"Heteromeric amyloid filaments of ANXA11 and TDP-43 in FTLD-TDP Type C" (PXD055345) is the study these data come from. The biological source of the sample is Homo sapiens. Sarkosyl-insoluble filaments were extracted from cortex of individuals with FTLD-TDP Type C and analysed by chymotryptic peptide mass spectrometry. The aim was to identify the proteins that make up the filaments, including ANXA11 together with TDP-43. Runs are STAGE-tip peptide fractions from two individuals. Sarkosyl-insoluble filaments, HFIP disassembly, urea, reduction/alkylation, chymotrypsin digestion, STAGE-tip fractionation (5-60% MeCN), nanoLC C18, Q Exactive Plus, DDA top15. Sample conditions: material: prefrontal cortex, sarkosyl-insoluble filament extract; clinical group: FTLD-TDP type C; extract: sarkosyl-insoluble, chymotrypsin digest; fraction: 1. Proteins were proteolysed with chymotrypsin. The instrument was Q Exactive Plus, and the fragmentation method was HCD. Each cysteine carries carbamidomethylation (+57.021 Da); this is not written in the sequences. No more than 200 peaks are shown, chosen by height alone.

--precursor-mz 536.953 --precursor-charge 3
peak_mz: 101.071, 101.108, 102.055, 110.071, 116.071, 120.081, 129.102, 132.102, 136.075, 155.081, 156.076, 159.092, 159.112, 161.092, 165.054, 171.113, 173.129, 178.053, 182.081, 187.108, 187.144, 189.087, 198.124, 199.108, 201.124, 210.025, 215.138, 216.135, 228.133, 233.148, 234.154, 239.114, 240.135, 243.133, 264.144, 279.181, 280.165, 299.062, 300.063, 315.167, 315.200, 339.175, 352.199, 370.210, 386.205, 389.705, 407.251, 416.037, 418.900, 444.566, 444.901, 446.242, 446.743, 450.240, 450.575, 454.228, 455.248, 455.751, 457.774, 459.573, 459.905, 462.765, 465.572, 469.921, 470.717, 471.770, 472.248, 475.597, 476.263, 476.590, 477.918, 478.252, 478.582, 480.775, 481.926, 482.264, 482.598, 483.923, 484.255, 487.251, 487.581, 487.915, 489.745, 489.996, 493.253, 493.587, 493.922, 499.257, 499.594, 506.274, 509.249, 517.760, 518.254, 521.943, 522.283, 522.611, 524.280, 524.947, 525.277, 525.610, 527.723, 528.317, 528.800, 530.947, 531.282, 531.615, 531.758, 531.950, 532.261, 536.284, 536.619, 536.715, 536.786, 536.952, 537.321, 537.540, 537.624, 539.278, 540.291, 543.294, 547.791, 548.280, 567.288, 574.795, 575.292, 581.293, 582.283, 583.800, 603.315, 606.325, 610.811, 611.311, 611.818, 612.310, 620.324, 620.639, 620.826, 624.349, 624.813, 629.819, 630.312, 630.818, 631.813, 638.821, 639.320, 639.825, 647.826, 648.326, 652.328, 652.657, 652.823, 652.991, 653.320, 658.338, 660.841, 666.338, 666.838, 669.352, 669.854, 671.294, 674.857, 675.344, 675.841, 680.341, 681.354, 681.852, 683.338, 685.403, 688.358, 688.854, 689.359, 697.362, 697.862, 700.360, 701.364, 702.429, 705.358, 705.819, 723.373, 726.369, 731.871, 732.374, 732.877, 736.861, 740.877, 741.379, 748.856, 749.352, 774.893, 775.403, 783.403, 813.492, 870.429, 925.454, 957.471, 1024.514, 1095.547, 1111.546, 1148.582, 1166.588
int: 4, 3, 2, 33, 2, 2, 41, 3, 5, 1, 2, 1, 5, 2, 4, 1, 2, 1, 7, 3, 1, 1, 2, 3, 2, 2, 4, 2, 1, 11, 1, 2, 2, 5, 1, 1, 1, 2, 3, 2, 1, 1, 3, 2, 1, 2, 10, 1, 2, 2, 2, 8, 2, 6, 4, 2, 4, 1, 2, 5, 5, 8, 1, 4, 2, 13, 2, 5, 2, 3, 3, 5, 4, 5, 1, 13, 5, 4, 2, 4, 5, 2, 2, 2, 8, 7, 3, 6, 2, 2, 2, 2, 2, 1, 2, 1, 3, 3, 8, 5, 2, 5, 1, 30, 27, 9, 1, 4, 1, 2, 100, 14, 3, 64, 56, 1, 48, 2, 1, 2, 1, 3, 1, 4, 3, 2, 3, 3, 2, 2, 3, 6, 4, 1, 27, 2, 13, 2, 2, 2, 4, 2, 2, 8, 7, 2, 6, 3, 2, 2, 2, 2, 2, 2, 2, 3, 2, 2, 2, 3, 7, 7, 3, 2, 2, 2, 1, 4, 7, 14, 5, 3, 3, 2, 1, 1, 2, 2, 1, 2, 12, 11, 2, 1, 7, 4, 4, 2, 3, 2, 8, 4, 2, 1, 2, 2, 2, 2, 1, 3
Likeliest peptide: KSVQAGEARASPGHTL (prob. 99%)
Molecular formula: C67H113N23O23
Theoretical neutral mass: 1607.8380 Da
Intensity explained: 39%
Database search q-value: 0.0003
Residues the ladder does not order: G6-E7, R9-A10, P12-G13
Peaks accounted for: 101.071 Imm-Q, 101.108 a(1), 102.055 Imm-E, 110.071 Imm-H, 132.102 y(1), 155.081 int PG, 159.112 int SV-CO, 187.108 int SV, 198.124 b(2)-H2O, 199.108 b(2)-NH3, 215.138 y(2)-H2O, 216.135 b(2), 228.133 int VQ, 233.148 y(2), 234.154 y(2) isotope, 239.114 int HT, 315.167 int SVQ, 315.200 b(3), 352.199 y(3)-H2O, 370.210 y(3), 386.205 b(8)++, 446.242 y(9)-H2O++, 446.743 y(9)-H2O++ isotope, 455.248 y(9)++, 455.751 y(9)++ isotope, 506.274 y(5)-H2O, 524.280 y(5), 530.947 parent-H2O+++, 531.282 parent-H2O+++ isotope, 531.615 parent-H2O+++ 2nd isotope, 531.950 parent-H2O+++ 3rd isotope, 536.952 parent+++, 539.278 y(11)-H2O++, 543.294 b(11)++, 548.280 y(11)++, 574.795 y(12)-H2O++, 575.292 y(12)-H2O++ isotope, 583.800 y(12)++, 611.311 y(6), 612.310 y(6) isotope, 620.324 b(13)++, 620.826 b(13)++ isotope, 638.821 y(13)-H2O++, 639.320 y(13)-H2O++ isotope, 639.825 y(13)-H2O++ 2nd isotope, 647.826 y(13)++, 648.326 y(13)++ isotope, 680.341 b(14)-NH3++, 683.338 b(7)-NH3, 688.358 y(14)-H2O++, 688.854 b(14)++, 689.359 b(14)++ isotope, 697.362 y(14)++, 697.862 y(14)++ isotope, 700.360 b(7), 701.364 b(7) isotope, 731.871 y(15)-H2O++, 732.374 y(15)-H2O++ isotope, 732.877 y(15)-H2O++ 2nd isotope, 740.877 y(15)++, 741.379 y(15)++ isotope, 1095.547 y(11), 1148.582 y(12)-H2O, 1166.588 y(12)